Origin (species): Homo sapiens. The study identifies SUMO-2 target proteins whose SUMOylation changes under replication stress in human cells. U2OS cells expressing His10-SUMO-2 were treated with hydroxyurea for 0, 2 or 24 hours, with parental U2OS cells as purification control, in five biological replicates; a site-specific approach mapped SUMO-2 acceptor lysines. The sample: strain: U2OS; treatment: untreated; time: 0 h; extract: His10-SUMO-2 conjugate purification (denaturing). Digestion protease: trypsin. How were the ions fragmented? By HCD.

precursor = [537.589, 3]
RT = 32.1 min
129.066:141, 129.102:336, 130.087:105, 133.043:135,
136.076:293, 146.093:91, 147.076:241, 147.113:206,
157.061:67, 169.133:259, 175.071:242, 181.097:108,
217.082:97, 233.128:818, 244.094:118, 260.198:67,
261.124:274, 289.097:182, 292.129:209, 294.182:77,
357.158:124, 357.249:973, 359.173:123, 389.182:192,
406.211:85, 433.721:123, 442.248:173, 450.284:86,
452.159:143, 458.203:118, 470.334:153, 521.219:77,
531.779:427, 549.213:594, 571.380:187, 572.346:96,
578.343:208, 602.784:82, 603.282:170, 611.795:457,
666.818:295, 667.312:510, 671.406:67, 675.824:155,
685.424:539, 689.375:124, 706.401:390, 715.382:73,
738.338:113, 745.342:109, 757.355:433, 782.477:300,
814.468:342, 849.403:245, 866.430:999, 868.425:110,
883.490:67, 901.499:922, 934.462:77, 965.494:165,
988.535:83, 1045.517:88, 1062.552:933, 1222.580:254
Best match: PYQC(cam)PVC(cam)QQRFK, 99%
Mods: carbamidomethylation on C4 and carbamidomethylation on C7 | Chemical formula: C70H107N21O19S2 | Intensity explained: 60% | From protein: Myc-associated zinc finger protein (MAZ, P56270) | Species: Homo sapiens | Observed mass: 1609.745 Da
What each peak is: 147.113 -> y1+ +K, 294.182 -> y2+ +F, 450.284 -> y3+ +R, 578.343 -> y4+ +Q, 706.401 -> y5+ +Q, 866.430 -> y6+ +C(cam), 433.721 -> y6++, 965.494 -> y7+ +V, 1062.552 -> y8+ +P, 531.779 -> y8++, 1222.580 -> y9+ +C(cam), 611.795 -> y9++, 675.824 -> y10++ +Q, 757.355 -> y11++ +Y, 261.124 -> b2+ +PY, 389.182 -> b3+ +Q, 549.213 -> b4+ +C(cam), 745.342 -> b6+ +PV, 129.102 -> y1-H2O+, 130.087 -> y1-NH3+, 689.375 -> y5-NH3+, 849.403 -> y6-NH3+, 1045.517 -> y8-NH3+, 603.282 -> y9-NH3++, 667.312 -> y10-NH3++, 233.128 -> a2+, 521.219 -> a4+, 289.097 -> int. QC(cam), 292.129 -> int. YQ, 357.158 -> int. C(cam)PV, 452.159 -> int. YQC(cam), 133.043 -> imm. C(cam), 136.076 -> imm. Y